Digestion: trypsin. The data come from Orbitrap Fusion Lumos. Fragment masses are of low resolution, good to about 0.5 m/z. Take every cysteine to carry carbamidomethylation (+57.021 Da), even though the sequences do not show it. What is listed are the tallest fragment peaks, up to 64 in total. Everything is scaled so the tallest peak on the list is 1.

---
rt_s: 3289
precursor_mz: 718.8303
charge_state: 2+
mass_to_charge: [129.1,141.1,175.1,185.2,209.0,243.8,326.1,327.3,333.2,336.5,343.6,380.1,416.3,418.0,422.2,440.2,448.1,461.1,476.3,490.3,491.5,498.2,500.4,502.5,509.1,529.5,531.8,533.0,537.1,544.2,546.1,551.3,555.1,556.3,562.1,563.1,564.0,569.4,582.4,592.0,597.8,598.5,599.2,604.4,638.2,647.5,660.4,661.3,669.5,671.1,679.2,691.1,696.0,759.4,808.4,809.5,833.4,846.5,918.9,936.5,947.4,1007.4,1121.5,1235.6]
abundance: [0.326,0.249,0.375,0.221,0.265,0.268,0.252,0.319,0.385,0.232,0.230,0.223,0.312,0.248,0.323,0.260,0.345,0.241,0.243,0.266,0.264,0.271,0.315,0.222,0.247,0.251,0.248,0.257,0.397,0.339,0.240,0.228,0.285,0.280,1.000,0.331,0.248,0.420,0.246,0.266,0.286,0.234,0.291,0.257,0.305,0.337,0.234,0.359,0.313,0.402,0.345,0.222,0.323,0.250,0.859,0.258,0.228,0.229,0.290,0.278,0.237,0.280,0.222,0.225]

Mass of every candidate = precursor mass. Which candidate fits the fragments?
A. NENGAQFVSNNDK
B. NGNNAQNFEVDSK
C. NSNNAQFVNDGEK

C

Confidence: confident, 99%
Marked peaks: 129.1 y1-H2O; 185.2 b2-NH3; 333.2 y3; 448.1 y4; 562.1 y5; 563.1 y5 isotope; 661.3 y6; 759.4 b7-NH3; 808.4 y7; 809.5 y7 isotope; 936.5 y8; 1007.4 y9; 1121.5 y10; 1235.6 y11